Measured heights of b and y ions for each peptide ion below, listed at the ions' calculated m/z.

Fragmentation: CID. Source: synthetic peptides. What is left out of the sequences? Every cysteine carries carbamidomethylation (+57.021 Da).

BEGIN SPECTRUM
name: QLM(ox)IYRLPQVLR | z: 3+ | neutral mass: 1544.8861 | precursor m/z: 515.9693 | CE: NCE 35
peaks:
(175.119;2) [y1],(242.150;3) [b2],(288.203;1) [y2],
(306.695;13) [y5^2+],(363.237;2) [y6^2+],(387.271;4) [y3],
(389.185;2) [b3],(441.288;28) [y7^2+],(467.763;3) [b7^2+],
(502.269;2) [b4],(522.819;100) [y8^2+],(579.361;62) [y9^2+],
(580.318;8) [b9^2+],(612.383;30) [y5],(652.879;46) [y10^2+],
(709.421;3) [y11^2+],(725.467;5) [y6]
END SPECTRUM

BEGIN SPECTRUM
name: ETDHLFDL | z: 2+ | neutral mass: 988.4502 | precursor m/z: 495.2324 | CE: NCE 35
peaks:
(231.098;9) [b2],(247.129;10) [y2],(380.187;7) [y6^2+],
(394.197;6) [y3],(429.685;100) [b7^2+],(430.711;7) [y7^2+],
(743.336;6) [b6],(759.367;9) [y6],(858.363;21) [b7]
END SPECTRUM

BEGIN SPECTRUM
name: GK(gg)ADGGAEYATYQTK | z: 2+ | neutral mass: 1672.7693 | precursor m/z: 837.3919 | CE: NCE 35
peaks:
(248.160;3) [y2],(300.167;15) [b2],(336.159;3) [b7^2+],
(371.204;18) [b3],(376.219;12) [y3],(482.212;3) [b9^2+],
(486.231;28) [b4],(539.282;31) [y4],(543.252;9) [b5],
(594.780;1) [y11^2+],(600.274;10) [b6],(640.330;48) [y5],
(649.786;1) [b12^2+],(671.311;21) [b7],(687.812;1) [y13^2+],
(711.367;55) [y6],(764.339;5) [b14^2+],(800.353;40) [b8],
(808.881;19) [y14^2+],(874.430;57) [y7],(963.417;32) [b9],
(1003.473;46) [y8],(1034.454;33) [b10],(1074.510;27) [y9],
(1131.532;27) [y10],(1135.501;23) [b11],(1188.553;86) [y11],
(1298.565;19) [b12],(1303.580;67) [y12],(1374.617;100) [y13],
(1426.623;14) [b13],(1527.671;6) [b14]
END SPECTRUM

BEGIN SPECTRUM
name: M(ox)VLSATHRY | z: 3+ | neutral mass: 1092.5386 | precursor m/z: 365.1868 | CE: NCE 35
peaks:
(169.595;2) [y2^2+],(182.081;100) [y1],(238.124;5) [y3^2+],
(247.111;9) [b2],(288.648;5) [y4^2+],(324.167;6) [y5^2+],
(338.182;8) [y2],(424.225;80) [y7^2+],(447.227;47) [b4],
(456.740;83) [b8^2+],(473.759;14) [y8^2+],(475.241;47) [y3],
(518.264;1) [b5],(576.289;2) [y4],(619.312;2) [b6]
END SPECTRUM

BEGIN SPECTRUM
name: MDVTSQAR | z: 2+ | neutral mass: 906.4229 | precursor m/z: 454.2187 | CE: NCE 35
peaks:
(175.119;4) [y1],(246.156;9) [y2],(247.075;63) [b2],
(346.143;49) [b3],(374.215;11) [y3],(447.191;11) [b4],
(461.247;46) [y4],(534.223;3) [b5],(562.294;100) [y5],
(661.363;80) [y6],(662.281;25) [b6],(733.319;3) [b7],
(776.390;33) [y7]
END SPECTRUM

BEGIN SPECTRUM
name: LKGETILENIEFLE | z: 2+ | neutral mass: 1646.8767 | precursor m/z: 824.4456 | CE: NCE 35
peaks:
(242.186;2) [b2],(261.145;27) [y2],(408.213;19) [y3],
(428.250;7) [b4],(442.758;3) [b8^2+],(529.298;20) [b5],
(537.255;17) [y4],(556.322;3) [b10^2+],(620.843;17) [b11^2+],
(642.382;78) [b6],(650.340;15) [y5],(694.377;61) [b12^2+],
(750.919;100) [b13^2+],(755.466;72) [b7],(764.383;26) [y6],
(767.904;10) [y13^2+],(884.509;71) [b8],(893.425;24) [y7],
(998.552;26) [b9],(1006.509;48) [y8],(1111.636;70) [b10],
(1119.593;9) [y9],(1220.641;5) [y10],(1240.678;84) [b11],
(1387.747;83) [b12],(1406.705;12) [y12],(1500.831;7) [b13]
END SPECTRUM

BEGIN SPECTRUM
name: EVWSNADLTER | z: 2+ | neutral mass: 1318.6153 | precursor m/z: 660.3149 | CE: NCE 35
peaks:
(229.118;6) [b2],(304.162;13) [y2],(405.209;49) [y3],
(415.198;8) [b3],(453.220;2) [y8^2+],(502.230;6) [b4],
(518.293;21) [y4],(546.259;100) [y9^2+],(595.794;3) [y10^2+],
(616.273;5) [b5],(633.320;72) [y5],(687.310;11) [b6],
(704.357;52) [y6],(802.337;6) [b7],(818.400;46) [y7],
(905.432;66) [y8],(915.421;10) [b8],(1016.468;4) [b9],
(1091.512;38) [y9],(1145.511;2) [b10]
END SPECTRUM

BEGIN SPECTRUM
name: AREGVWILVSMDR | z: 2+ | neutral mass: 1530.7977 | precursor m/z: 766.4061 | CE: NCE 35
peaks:
(228.146;4) [b2],(290.146;1) [y2],(357.188;5) [b3],
(406.724;2) [b7^2+],(414.210;4) [b4],(421.186;3) [y3],
(463.266;2) [b8^2+],(508.218;21) [y4],(510.271;2) [y8^2+],
(513.278;6) [b5],(556.317;1) [b10^2+],(607.287;18) [y5],
(621.837;4) [b11^2+],(652.837;1) [y11^2+],(679.350;2) [b12^2+],
(699.357;9) [b6],(720.371;35) [y6],(730.888;7) [y12^2+],
(812.441;19) [b7],(833.455;23) [y7],(925.525;25) [b8],
(1019.534;44) [y8],(1024.594;34) [b9],(1111.626;8) [b10],
(1118.603;7) [y9],(1175.624;23) [y10],(1242.666;5) [b11],
(1304.667;33) [y11],(1357.693;100) [b12]
END SPECTRUM

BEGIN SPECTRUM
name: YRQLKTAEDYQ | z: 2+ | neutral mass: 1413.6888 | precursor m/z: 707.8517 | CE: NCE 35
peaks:
(310.140;12) [y2],(320.172;4) [b2],(395.732;2) [b6^2+],
(425.167;4) [y3],(431.251;4) [b7^2+],(448.230;7) [b3],
(484.240;3) [y8^2+],(495.772;3) [b8^2+],(548.269;3) [y9^2+],
(553.285;10) [b9^2+],(554.209;15) [y4],(561.314;42) [b4],
(625.246;25) [y5],(626.320;26) [y10^2+],(634.817;72) [b10^2+],
(689.409;100) [b5],(726.294;8) [y6],(790.457;7) [b6],
(854.389;8) [y7],(861.494;15) [b7],(967.473;10) [y8],
(990.537;20) [b8],(1095.532;3) [y9],(1105.564;35) [b9],
(1251.633;4) [y10],(1268.627;13) [b10]
END SPECTRUM

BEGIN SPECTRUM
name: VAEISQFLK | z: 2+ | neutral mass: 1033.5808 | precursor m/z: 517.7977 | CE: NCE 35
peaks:
(147.113;2) [y1],(171.113;31) [b2],(260.197;12) [y2],
(300.155;39) [b3],(311.682;4) [y5^2+],(407.265;14) [y3],
(413.239;24) [b4],(432.745;16) [y7^2+],(468.263;10) [y8^2+],
(500.271;22) [b5],(535.324;18) [y4],(622.356;90) [y5],
(628.330;6) [b6],(735.440;59) [y6],(775.398;73) [b7],
(864.483;100) [y7],(888.483;24) [b8],(935.520;16) [y8]
END SPECTRUM

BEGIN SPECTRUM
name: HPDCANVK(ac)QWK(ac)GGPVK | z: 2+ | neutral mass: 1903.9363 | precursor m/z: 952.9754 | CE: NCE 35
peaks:
(343.234;3) [y3],(350.146;2) [b3],(400.255;5) [y4],
(457.277;15) [y5],(510.177;1) [b4],(627.382;12) [y6],
(695.257;2) [b6],(778.406;2) [y13^2+],(781.862;3) [b13^2+],
(794.325;8) [b7],(813.462;14) [y7],(830.388;4) [b14^2+],
(835.920;2) [y14^2+],(879.923;7) [b15^2+],(884.446;100) [y15^2+],
(941.520;11) [y8],(964.431;3) [b8],(1092.489;7) [b9],
(1111.626;26) [y9],(1210.694;7) [y10],(1278.568;7) [b10],
(1324.737;9) [y11],(1395.774;7) [y12],(1448.674;11) [b11],
(1505.695;4) [b12],(1555.805;44) [y13],(1562.717;3) [b13],
(1670.832;73) [y14],(1758.838;3) [b15],(1767.885;3) [y15]
END SPECTRUM

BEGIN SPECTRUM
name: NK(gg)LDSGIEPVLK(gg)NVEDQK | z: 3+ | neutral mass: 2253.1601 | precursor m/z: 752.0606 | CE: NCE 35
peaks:
(275.171;3) [y2],(357.188;6) [b2],(390.198;3) [y3],
(421.722;1) [b7^2+],(470.272;4) [b3],(486.243;2) [b8^2+],
(487.749;3) [y7^2+],(519.241;5) [y4],(534.770;1) [b9^2+],
(544.291;6) [y8^2+],(584.304;2) [b10^2+],(585.299;3) [b4],
(618.309;2) [y5],(640.846;3) [b11^2+],(642.351;21) [y10^2+],
(672.331;3) [b5],(706.873;4) [y11^2+],(729.353;100) [b6],
(732.352;10) [y6],(791.925;4) [y13^2+],(818.936;1) [b13^2+],
(835.441;7) [y14^2+],(842.437;5) [b7],(868.471;3) [b14^2+],
(892.955;17) [y15^2+],(932.992;4) [b15^2+],(949.497;29) [y16^2+],
(971.479;12) [b8],(974.490;5) [y7],(990.505;17) [b16^2+],
(1054.535;3) [b17^2+],(1070.566;2) [y17^2+],(1087.574;5) [y8],
(1167.600;3) [b10],(1280.684;1) [b11],(1283.695;3) [y10]
END SPECTRUM

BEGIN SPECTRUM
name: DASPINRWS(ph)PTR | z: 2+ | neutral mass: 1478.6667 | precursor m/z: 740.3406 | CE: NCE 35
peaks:
(276.167;3) [y2],(373.219;30) [y3],(441.703;2) [y6^2+],
(540.218;5) [y4],(555.266;4) [y8^2+],(598.283;8) [b6],
(603.793;15) [y9^2+],(647.309;22) [y10^2+],(653.285;2) [b11^2+],
(682.827;100) [y11^2+],(726.297;8) [y5],(754.384;6) [b7],
(882.398;2) [y6],(940.464;12) [b8],(1206.578;2) [y9],
(1305.562;1) [b11]
END SPECTRUM